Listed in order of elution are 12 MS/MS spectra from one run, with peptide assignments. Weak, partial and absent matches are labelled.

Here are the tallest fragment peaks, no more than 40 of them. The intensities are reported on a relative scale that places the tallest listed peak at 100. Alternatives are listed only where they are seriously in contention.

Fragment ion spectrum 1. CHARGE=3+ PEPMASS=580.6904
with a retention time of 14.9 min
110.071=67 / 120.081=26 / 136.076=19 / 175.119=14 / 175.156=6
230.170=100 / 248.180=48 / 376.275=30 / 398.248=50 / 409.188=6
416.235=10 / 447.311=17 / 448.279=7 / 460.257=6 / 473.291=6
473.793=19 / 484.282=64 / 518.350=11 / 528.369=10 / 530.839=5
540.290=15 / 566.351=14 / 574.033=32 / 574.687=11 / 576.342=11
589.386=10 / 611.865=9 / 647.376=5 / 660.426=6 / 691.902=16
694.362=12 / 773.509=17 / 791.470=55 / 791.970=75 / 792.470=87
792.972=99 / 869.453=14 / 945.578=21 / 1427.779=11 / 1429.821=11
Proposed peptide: [+229.1629]-K[+229.1629]VGSDIAAAAK[+229.1629] with a sodium ion in place of a proton (+21.982 Da); the site is not settled
Est. probability: 90%
Next best: n/a
Measured neutral mass: 1739.049 Da
Peaks accounted for: 230.170: whole tag | 376.275: y(1) | 447.311: y(2) | 484.282: b(5)++ | 518.350: y(3) | 574.687: precursor-H2O+++ | 576.342: b(7)++ | 589.386: y(4) | 611.865: b(8)++ | 647.376: b(9)++ | 660.426: y(5) | 773.509: y(6)

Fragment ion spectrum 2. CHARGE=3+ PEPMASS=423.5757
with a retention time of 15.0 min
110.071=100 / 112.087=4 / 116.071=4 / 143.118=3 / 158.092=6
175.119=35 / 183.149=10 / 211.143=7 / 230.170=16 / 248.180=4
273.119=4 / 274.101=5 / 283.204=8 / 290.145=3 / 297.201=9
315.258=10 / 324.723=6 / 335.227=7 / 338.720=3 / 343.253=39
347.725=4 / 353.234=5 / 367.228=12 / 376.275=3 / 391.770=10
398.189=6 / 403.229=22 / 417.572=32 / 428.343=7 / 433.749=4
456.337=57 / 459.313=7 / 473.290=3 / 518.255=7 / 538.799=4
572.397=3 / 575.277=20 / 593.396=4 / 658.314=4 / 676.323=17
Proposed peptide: [+229.1629]-LLHTGDLDR
Est. probability: 99%
Next best: n/a
Mods: a TMT 6/10/11-plex tag on the N-terminus | Chemical formula: C52[13C]4H94N15[15N]O17 | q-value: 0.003 | Measured neutral mass: 1267.705 Da
Peaks accounted for: 110.071: imm H | 112.087: imm R-NH3 | 158.092: y(1)-NH3 | 175.119: y(1) | 230.170: whole tag | 273.119: y(2)-NH3 | 274.101: int. TGD | 290.145: y(2) | 297.201: b(3)++ | 315.258: a(1) | 338.720: b(4)-H2O++ | 343.253: b(1) | 347.725: b(4)++ | 367.228: b(5)-H2O++ | 398.189: y(7)-H2O++ | 403.229: y(3) | 417.572: precursor-H2O+++ | 428.343: a(2) | 433.749: b(6)++ | 456.337: b(2) | 518.255: y(4) | 538.799: b(8)-H2O++ | 575.277: y(5) | 593.396: b(3) | 658.314: y(6)-H2O | 676.323: y(6)

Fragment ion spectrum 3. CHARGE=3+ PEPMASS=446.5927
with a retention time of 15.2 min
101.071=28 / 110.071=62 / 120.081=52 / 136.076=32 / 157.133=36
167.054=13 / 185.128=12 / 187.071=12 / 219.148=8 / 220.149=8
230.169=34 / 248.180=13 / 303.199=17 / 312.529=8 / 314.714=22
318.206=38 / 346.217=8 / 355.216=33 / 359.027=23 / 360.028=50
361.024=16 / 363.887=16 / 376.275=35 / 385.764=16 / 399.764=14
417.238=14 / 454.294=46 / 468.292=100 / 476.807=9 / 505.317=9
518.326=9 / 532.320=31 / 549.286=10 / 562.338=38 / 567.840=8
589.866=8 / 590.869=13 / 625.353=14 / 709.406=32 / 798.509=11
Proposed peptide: [+229.1629]-RLWLHQANA
Est. probability: 95%
Next best: n/a
Mods: a TMT 6/10/11-plex tag on the N-terminus | Chemical formula: C58[13C]4H97N18[15N]O14 | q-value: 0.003 | Measured neutral mass: 1336.756 Da
Peaks accounted for: 101.071: imm Q | 110.071: imm H | 187.071: y(2)-NH3 | 230.169: whole tag | 399.764: b(4)++ | 468.292: b(5)++ | 532.320: b(6)++ | 567.840: b(7)++ | 798.509: b(4)

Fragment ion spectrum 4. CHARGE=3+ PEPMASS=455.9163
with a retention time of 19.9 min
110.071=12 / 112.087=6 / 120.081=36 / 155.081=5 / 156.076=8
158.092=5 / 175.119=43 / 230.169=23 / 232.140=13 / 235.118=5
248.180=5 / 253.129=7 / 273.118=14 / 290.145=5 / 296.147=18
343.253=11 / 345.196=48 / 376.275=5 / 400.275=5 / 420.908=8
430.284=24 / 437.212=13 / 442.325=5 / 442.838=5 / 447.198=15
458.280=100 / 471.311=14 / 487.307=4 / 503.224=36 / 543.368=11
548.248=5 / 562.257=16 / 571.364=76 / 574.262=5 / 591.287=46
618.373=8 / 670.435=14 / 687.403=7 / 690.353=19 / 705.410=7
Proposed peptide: [+229.1629]-LGAFSVSQN[+0.9840]GR
Est. probability: 95%
Next best: n/a
Mods: a TMT 6/10/11-plex tag on the N-terminus and deamidation on N9 | Chemical formula: C56[13C]4H97N16[15N]O19 | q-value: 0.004 | Measured neutral mass: 1364.727 Da
Peaks accounted for: 112.087: imm R-NH3 | 120.081: imm F | 158.092: y(1)-NH3 | 175.119: y(1) | 230.169: whole tag | 232.140: y(2) | 273.118: y(5)-NH3++ | 343.253: b(1) | 400.275: b(2) | 471.311: b(3) | 562.257: y(5) | 618.373: b(4) | 687.403: b(5)-H2O | 705.410: b(5)

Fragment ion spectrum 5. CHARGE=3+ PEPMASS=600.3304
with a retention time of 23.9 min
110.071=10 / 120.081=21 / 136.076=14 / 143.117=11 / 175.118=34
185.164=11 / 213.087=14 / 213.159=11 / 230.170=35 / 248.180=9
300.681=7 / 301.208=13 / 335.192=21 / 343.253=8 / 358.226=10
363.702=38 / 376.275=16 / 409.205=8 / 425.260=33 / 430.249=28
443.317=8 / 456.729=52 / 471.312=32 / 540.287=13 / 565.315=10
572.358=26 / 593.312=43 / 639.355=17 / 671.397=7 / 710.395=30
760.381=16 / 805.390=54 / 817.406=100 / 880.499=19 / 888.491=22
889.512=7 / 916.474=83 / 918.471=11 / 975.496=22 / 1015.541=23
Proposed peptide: [+229.1629]-AEYPDLGLAVDHLR as its M+1 isotope
Est. probability: 99%
Next best: n/a
Mods: a TMT 6/10/11-plex tag on the N-terminus | Chemical formula: C78[13C]4H129N20[15N]O24 | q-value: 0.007 | Measured neutral mass: 1797.969 Da (M+1 peak)
Peaks accounted for: 110.071: imm H | 136.076: imm Y | 175.118: y(1) | 230.170: whole tag | 301.208: b(1) | 425.260: y(3) | 430.249: b(2) | 540.287: y(4) | 565.315: a(3) | 593.312: b(3) | 639.355: y(5) | 710.395: y(6) | 805.390: b(5) | 880.499: y(8) | 918.471: b(6) | 975.496: b(7)

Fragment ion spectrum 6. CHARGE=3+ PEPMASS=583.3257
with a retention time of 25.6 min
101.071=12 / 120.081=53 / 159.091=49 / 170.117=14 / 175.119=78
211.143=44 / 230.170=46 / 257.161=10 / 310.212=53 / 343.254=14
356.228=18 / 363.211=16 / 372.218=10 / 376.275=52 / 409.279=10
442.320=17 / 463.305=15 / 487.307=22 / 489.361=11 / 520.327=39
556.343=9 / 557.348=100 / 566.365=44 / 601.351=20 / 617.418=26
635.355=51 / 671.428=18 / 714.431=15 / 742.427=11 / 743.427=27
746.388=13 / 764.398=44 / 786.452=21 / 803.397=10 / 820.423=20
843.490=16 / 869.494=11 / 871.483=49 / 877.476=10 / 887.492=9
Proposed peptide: [+229.1629]-LVDWQIEN[+0.9840]GSK[+229.1629]
Est. probability: 99%
Next best: n/a
Mods: a TMT 6/10/11-plex tag on the N-terminus, deamidation on N8 and a TMT 6/10/11-plex tag on K11 | Chemical formula: C73[13C]8H128N16[15N]2O24 | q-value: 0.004 | Measured neutral mass: 1746.955 Da
Peaks accounted for: 101.071: imm Q | 159.091: imm W | 230.170: whole tag | 343.254: b(1) | 376.275: y(1) | 442.320: b(2) | 463.305: y(2) | 520.327: y(3) | 557.348: b(3) | 635.355: y(4) | 743.427: b(4) | 746.388: y(5)-H2O | 764.398: y(5) | 843.490: a(5) | 871.483: b(5) | 877.476: y(6)

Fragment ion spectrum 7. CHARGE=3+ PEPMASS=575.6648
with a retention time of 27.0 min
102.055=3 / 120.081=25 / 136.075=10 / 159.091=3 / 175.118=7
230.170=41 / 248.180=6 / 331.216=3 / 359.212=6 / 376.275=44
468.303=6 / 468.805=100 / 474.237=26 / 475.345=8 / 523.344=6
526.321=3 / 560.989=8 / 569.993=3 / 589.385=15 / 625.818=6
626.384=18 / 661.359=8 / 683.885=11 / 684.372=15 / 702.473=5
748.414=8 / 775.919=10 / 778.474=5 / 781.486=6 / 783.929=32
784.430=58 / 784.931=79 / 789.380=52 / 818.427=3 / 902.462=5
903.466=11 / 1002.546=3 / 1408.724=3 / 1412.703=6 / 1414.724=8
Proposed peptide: no reliable match
Measured neutral mass: 1723.973 Da

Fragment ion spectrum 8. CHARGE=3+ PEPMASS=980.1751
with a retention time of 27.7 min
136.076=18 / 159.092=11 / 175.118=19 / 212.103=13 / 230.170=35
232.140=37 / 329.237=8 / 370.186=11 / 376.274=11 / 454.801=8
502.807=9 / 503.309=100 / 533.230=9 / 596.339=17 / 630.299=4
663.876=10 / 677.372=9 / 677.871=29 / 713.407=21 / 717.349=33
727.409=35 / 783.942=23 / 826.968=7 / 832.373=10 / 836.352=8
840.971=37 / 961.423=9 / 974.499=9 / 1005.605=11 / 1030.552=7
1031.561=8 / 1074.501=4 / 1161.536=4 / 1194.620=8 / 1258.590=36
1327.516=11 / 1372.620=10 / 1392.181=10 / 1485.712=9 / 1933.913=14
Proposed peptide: [+229.1629]-VGFK[+229.1629]N[+0.9840]GEYVLNPSLEDALGEDGR
Est. probability: 99%
Next best: n/a
Mods: a TMT 6/10/11-plex tag on the N-terminus, a TMT 6/10/11-plex tag on K4 and deamidation on N5 | Chemical formula: C124[13C]8H206N30[15N]2O43 | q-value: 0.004 | Measured neutral mass: 2937.503 Da
Peaks accounted for: 136.076: imm Y | 175.118: y(1) | 212.103: int. NP | 230.170: whole tag | 232.140: y(2) | 329.237: b(1) | 503.309: b(5)++ | 533.230: y(5) | 596.339: b(7)++ | 677.871: b(8)++ | 717.349: y(7) | 727.409: b(9)++ | 783.942: b(10)++ | 832.373: y(8) | 840.971: b(11)++ | 961.423: y(9) | 974.499: precursor-NH3+++ | 1005.605: b(5) | 1074.501: y(10) | 1161.536: y(11) | 1258.590: y(12) | 1372.620: y(13) | 1485.712: y(14) | 1933.913: y(18)

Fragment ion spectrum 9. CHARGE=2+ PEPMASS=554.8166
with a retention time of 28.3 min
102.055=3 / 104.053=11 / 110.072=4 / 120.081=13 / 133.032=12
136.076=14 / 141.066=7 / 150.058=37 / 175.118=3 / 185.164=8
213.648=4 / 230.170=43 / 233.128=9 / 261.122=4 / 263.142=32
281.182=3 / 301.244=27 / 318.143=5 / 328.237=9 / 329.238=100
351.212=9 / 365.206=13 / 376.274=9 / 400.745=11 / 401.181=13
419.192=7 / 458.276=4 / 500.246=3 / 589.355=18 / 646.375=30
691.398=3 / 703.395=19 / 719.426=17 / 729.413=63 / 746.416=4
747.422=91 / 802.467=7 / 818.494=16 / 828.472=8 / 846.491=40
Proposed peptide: [+229.1629]-VPYGTVLM
Est. probability: 99%
Next best: n/a
Mods: a TMT 6/10/11-plex tag on the N-terminus | Chemical formula: C49[13C]4H86N9[15N]O13S | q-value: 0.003 | Measured neutral mass: 1107.619 Da
Peaks accounted for: 104.053: imm M | 136.076: imm Y | 150.058: y(1) | 230.170: whole tag | 233.128: int. PY-CO | 261.122: int. PY | 263.142: y(2) | 301.244: a(1) | 318.143: int. PYG | 329.238: b(1) | 419.192: int. PYGT | 589.355: b(3) | 646.375: b(4) | 719.426: a(5) | 729.413: b(5)-H2O | 747.422: b(5) | 818.494: a(6) | 828.472: b(6)-H2O | 846.491: b(6)

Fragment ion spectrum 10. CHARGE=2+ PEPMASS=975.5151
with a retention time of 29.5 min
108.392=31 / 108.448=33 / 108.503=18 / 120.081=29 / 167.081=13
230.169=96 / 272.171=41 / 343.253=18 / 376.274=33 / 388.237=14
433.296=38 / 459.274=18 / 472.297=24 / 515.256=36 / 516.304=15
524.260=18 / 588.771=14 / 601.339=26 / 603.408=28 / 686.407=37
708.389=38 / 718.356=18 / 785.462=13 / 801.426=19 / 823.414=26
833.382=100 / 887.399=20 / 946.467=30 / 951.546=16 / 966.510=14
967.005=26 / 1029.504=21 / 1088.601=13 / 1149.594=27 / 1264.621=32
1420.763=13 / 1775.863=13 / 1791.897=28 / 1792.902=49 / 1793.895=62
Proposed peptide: [+229.1629]-LEELALNDDYFK[+229.1629] with a sodium ion in place of a proton (+21.982 Da) (unlocalised)
Est. probability: 90%
Next best: n/a
Measured neutral mass: 1949.016 Da
Peaks accounted for: 120.081: imm F | 230.169: whole tag | 343.253: b(1) | 376.274: y(1) | 472.297: b(2) | 601.339: b(3) | 686.407: y(3) | 785.462: b(5) | 801.426: y(4) | 966.510: precursor-H2O++ | 967.005: precursor-NH3++ | 1149.594: b(8) | 1264.621: b(9)

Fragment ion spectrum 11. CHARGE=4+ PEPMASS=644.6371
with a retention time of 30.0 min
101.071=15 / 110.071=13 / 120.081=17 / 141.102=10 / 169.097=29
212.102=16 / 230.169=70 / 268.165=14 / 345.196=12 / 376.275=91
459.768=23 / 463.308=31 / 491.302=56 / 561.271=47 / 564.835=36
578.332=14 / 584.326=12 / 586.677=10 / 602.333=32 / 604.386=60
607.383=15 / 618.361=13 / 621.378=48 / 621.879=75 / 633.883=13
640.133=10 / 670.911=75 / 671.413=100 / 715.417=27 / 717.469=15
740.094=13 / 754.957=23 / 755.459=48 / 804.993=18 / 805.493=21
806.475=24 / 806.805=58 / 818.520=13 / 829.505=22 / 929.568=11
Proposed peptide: none found
Measured neutral mass: 2574.519 Da

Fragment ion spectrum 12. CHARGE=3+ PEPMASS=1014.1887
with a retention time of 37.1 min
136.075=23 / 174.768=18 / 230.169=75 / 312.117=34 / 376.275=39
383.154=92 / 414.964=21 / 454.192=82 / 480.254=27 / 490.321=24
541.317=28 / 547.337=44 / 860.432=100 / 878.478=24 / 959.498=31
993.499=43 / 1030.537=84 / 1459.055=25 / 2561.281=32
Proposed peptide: [+229.1629]-PVDGFDVALNYTNIDAIDETTGNK[+229.1629]
Est. probability: 90%
Next best: n/a
Mods: a TMT 6/10/11-plex tag on the N-terminus and a TMT 6/10/11-plex tag on K24 | Chemical formula: C128[13C]8H212N30[15N]2O46 | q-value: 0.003 | Measured neutral mass: 3039.544 Da
Peaks accounted for: 136.075: imm Y | 230.169: whole tag | 376.275: y(1) | 490.321: y(2) | 541.317: b(3) | 547.337: y(3) | 860.432: b(6) | 878.478: y(6) | 959.498: b(7) | 993.499: y(7) | 1030.537: b(8)

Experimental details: Organism of origin: Qipengyuania flava. Cells lysed in 8 M urea with sonication, reduced, alkylated and digested with trypsin; TMT labelled; high-pH reversed-phase fractionation into 18 fractions; nanoLC-MS/MS on a Q Exactive Plus with an EASY-nLC 1000. Sample details: strain: 21-3; genome: CP032228; material: cells; genotype: wild type; medium: 2216E marine broth in artificial seawater. The sample was digested using trypsin. The spectra come from Q Exactive Plus, and fragmentation was by HCD.